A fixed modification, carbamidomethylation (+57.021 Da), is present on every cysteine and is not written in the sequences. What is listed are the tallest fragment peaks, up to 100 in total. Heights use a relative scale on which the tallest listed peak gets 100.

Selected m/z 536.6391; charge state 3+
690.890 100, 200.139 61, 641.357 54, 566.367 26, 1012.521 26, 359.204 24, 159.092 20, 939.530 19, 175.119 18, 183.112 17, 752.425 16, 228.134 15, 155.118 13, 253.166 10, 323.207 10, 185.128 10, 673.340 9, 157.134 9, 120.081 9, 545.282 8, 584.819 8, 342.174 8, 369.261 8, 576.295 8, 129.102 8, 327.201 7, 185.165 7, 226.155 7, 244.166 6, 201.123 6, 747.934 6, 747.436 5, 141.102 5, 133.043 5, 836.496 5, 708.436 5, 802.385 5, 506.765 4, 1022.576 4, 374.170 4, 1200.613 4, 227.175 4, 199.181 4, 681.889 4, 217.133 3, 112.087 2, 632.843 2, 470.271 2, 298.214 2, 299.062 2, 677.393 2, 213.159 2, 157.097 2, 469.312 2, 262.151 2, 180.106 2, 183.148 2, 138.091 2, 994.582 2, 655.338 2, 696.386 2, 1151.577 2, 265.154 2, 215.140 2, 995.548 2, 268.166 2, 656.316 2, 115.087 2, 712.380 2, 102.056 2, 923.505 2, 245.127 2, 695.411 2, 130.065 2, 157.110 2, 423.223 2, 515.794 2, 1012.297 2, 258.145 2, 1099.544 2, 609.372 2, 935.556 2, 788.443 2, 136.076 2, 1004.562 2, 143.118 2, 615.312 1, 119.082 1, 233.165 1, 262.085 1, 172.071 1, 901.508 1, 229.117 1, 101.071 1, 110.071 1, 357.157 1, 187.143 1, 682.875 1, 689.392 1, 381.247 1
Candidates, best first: {"NLIIRPIDQWPSR": "99%"}
Elemental formula: C73H118N22O19; Calculated mass: 1606.8944 Da; Backbone bonds with an ion: 7 of 12; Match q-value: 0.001
Marked peaks:
y(1) 175.119
y(2) 262.151
y(3) 359.204
y(3) 2+ 180.106
y(4) 545.282
y(5) 673.340
y(11) 2+ 690.890
y(12) 2+ 747.436
b(2) 228.134
y(1)-H2O 157.110
y(2)-NH3 245.127
y(3)-NH3 342.174
y(5)-NH3 656.316
y(11)-H2O 2+ 681.889
b(3)-H2O 323.207
a(2) 200.139
int(LI-CO) 199.181
int(ID-CO) 201.123
int(LI) 227.175
int(ID) 229.117
Q immonium 101.071
R-NH3 immonium 112.087
W immonium 159.092
y(12) 2+ iso1 747.934

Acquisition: The enzyme used for digestion was trypsin. Mass spectrometer: Q Exactive.